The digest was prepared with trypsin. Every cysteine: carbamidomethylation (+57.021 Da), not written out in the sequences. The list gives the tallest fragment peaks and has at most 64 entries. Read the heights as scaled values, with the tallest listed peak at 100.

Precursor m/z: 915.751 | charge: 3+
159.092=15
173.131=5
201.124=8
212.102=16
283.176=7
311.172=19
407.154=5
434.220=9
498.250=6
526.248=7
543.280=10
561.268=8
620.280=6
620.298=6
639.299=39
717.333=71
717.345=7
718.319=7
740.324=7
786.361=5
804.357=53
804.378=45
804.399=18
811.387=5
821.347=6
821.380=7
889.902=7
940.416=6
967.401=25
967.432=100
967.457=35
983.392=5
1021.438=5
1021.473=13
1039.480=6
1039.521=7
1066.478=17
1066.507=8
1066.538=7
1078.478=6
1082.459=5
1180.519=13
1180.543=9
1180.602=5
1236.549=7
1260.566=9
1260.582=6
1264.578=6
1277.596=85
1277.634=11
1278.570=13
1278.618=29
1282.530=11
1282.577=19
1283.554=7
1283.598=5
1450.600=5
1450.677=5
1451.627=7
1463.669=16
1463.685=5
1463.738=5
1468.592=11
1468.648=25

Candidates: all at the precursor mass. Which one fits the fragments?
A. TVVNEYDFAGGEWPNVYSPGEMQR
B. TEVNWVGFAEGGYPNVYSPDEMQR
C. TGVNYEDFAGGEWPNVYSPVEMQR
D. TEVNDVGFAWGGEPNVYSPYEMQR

A, peptide TVVNEYDFAGGEWPNVYSPGEMQR.

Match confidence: 99%
Matched peaks:
mz,ion
159.092,immonium W
173.131,a2
201.124,b2
212.102,internal PN
311.172,internal PNV
407.154,internal NEY
434.220,y3
526.248,b5-NH3
543.280,b5
561.268,internal PNVYS
620.280,y5
639.299,y11++
717.333,y6
786.361,y7-H2O
804.357,y7
821.380,b7
967.432,y8
1021.473,b9-H2O
1039.480,b9
1066.507,y9
1078.478,b10-H2O
1180.543,y10
1260.566,y11-NH3
1277.596,y11
1282.577,b12
1450.600,b13-H2O
1451.627,b13-NH3
1463.669,y12
1468.648,b13